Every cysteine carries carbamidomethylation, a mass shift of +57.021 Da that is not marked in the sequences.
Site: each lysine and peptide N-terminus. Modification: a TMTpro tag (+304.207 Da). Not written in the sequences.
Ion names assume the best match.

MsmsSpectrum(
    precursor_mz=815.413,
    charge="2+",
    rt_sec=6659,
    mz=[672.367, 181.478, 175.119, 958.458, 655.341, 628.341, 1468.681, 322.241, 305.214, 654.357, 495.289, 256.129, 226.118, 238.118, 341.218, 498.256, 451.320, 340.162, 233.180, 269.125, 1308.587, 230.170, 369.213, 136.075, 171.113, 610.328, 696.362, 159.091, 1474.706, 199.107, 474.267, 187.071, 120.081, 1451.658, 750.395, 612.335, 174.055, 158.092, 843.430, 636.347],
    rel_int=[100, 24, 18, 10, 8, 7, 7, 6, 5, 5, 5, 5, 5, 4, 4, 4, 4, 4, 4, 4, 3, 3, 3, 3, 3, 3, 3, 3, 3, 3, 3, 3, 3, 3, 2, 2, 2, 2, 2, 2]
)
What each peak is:
- y1 +R, 175.119
- y4 +GLE, 474.267
- y6 +PT, 672.367
- b1 +W(+3.99), 495.289
- b3 +SN, 696.362
- b4 +F, 843.430
- b5 +D, 958.458
- y1-NH3, 158.092
- y6-H2O, 654.357
- y6-NH3, 655.341
- int(GL), 171.113
- int(PT), 199.107
- int(PTG-H2O), 238.118
- int(PTG), 256.129
- int(PTGL), 369.213
- int(PTGLE), 498.256
- F immonium, 120.081
- W immonium, 159.091
- tag ion, 305.214
Top hit: W(+3.99)SNFDPTGLER (90%)
Modifications: oxidation to kynurenine on W1; Chemical formula: C66[13C]7H109N17[15N]2O23; Intensity explained: 66%; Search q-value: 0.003; Observed mass: 1628.811 Da

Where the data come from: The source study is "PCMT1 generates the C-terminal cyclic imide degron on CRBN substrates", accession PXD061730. Species in the dataset: Homo sapiens and Mus musculus. Sample conditions: run type: fraction series; material: hippocampus; tmt channels: wild type and Crbn knockout mice (4 each); fraction: 10. Proteins were proteolysed with trypsin. Which instrument and fragmentation? Orbitrap Eclipse and HCD.